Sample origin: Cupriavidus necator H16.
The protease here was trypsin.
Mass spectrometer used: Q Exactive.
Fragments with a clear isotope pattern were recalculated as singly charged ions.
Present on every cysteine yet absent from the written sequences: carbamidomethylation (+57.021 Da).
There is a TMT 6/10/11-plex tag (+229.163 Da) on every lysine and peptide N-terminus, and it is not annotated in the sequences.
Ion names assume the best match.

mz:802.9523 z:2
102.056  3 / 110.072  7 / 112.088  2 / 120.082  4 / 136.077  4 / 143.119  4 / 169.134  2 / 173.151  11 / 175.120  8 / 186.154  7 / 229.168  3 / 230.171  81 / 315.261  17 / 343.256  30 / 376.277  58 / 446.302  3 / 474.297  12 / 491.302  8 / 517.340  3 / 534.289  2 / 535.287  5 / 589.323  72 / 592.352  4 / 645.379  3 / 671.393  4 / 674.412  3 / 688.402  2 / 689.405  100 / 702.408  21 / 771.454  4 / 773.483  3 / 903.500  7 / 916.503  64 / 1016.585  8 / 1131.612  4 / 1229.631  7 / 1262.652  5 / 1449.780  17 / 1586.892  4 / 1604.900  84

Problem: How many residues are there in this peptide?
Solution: Number of residues: 10.

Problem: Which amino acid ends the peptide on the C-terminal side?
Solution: K, that is, lysine.

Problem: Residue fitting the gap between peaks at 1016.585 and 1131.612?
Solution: The two peaks differ by 115.027; this matches aspartate (D), residue mass 115.027.

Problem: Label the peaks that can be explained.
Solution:
y1 +K	376.277
y2 +D	491.302
y3 +T	592.352
y4 +P	689.405
y6 +VD	903.500
y7 +I	1016.585
y8 +D	1131.612
y9 +M	1262.652
b1 +L	343.256
b2 +M	474.297
b3 +D	589.323
b4 +I	702.408
b6 +VD	916.503
b9 +PTD	1229.631
y4-H2O	671.393
a1	315.261
a2	446.302
a4	674.412
precursor	1604.900
cleaved tag	230.171

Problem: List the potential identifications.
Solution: LMDIVDPTDK - 99%

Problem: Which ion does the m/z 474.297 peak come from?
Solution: Peak m/z 474.297 -> b2: the first 2 residues (LM), charge 1+.

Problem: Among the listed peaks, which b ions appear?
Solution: b1, b2, b3, b4, b6 and b9.

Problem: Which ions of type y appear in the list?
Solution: y1, y2, y3, y4, y6, y7, y8 and y9.

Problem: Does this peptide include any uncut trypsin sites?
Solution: None.